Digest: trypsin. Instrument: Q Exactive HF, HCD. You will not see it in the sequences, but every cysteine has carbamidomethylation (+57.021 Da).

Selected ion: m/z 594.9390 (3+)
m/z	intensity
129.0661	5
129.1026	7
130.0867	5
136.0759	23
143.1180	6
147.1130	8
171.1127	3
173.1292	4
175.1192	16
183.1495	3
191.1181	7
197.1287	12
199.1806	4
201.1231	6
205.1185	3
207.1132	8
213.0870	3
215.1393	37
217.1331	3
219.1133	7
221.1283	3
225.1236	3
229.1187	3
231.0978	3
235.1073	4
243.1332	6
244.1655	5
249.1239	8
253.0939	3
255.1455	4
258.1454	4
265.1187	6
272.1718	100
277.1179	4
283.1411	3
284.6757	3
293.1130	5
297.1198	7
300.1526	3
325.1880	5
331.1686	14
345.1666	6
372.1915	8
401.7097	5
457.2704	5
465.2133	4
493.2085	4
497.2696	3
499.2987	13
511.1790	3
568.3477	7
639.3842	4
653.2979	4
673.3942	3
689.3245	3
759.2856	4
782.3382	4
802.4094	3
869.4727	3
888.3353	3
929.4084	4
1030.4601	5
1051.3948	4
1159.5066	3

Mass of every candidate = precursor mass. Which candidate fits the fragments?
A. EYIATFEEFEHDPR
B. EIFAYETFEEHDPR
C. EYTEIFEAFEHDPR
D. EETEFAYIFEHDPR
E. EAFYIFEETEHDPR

EIFAYETFEEHDPR, listed as B. b and y ions that find a matching peak: 6 for A, 9 for B, 4 for C, 3 for D and 4 for E.

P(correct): 99%
Fragment assignments:
mz,ion
136.0759,imm. Y
175.1192,y(1)+
191.1181,internal-FA-CO
207.1132,internal-AY-CO
213.0870,internal-DP
215.1393,a(2)+
219.1133,internal-FA
221.1283,internal-TF-CO
225.1236,b(2)-H2O+
231.0978,internal-ET
235.1073,internal-AY
243.1332,b(2)+
249.1239,internal-TF
253.0939,internal-HD
255.1455,y(2)-NH3+
265.1187,internal-YE-CO
272.1718,y(2)+
277.1179,internal-FE
293.1130,internal-YE
372.1915,b(3)-H2O+
465.2133,y(7)++
511.1790,internal-EEHD
653.2979,y(5)+
782.3382,y(6)+
929.4084,y(7)+
1030.4601,y(8)+
1159.5066,y(9)+